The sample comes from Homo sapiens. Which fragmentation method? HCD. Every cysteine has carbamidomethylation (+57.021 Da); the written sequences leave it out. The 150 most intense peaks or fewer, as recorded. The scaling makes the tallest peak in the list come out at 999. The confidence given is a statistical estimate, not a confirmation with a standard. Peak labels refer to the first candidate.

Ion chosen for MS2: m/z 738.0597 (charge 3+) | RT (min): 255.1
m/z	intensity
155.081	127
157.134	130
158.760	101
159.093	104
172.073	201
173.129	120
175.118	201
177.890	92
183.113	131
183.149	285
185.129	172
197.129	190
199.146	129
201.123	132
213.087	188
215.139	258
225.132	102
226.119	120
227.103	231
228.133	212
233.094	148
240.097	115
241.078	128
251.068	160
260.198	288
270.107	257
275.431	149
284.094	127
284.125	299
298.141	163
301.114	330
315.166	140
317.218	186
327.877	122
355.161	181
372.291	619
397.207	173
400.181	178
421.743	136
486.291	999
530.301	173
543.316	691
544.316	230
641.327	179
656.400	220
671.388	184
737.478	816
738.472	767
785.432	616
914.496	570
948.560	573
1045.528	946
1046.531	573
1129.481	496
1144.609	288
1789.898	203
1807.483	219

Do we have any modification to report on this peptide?
No modification to report.

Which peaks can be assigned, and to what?
260.198 [y2] | 486.291 [y4] | 543.316 [y5] | 656.400 [y6] | 785.432 [y7] | 914.496 [y8] | 1045.528 [y9] | 1144.609 [y10] | 172.073 [b2] | 301.114 [b3] | 400.181 [b4] | 641.327 [b6] | 284.094 [b3-NH3] | 155.081 [int(GP)] | 173.129 [int(LS-CO)] | 183.113 [int(LS-H2O)] | 201.123 [int(LS)] | 227.103 [int(PE)] | 228.133 [int(VQ)] | 284.125 [int(GPE)] | 315.166 [int(LSN)] | 397.207 [int(ELGP)] | 544.316 [y5 M+1] | 1046.531 [y9 M+1]

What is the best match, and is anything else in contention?
GNEVQILSNLVMEELGPELK (0.99)

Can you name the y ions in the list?
y2, y4, y5, y6, y7, y8, y9 and y10.